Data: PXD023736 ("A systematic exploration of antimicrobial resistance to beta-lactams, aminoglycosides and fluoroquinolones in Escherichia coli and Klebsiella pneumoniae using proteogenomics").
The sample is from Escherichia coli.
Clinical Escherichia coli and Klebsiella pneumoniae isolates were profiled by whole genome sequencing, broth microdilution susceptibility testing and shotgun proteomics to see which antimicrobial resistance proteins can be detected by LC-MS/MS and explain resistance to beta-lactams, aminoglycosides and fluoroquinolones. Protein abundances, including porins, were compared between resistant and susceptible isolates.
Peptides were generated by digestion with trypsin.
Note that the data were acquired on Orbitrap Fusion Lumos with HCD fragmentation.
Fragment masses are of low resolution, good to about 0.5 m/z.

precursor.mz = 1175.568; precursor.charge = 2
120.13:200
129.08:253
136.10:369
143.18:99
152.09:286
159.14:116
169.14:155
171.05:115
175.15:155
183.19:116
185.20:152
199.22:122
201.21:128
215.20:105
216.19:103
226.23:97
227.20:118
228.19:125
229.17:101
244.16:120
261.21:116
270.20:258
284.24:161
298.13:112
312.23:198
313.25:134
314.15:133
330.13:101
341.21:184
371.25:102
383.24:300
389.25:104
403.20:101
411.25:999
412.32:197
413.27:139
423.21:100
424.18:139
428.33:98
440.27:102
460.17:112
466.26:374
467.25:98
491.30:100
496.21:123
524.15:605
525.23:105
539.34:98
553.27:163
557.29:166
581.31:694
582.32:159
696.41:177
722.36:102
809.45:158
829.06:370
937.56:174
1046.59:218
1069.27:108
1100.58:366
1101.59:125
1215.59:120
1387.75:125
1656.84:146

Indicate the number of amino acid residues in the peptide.
Number of residues: 20.

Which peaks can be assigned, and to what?
y1 = 175.15, y3 = 466.26, y5 = 696.41, y6 = 809.45, y7 = 937.56, y8 = 1100.58, y9 = 1215.59, y11 = 1387.75, y14 = 1656.84, y14^2+ = 829.06, b2 = 298.13, b3 = 411.25, b4 = 524.15, a2 = 270.20, a3 = 383.24, a5 = 553.27, y4 or b5 = 581.31, Y immonium = 136.10, W immonium = 159.14, b3 isotope = 412.32, y3 isotope = 467.25, b4 isotope = 525.23, y8 isotope = 1101.59

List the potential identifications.
- [Gln->pyro-Glu]-QWILGLPGDATDYKLDDQYR, probability 0.99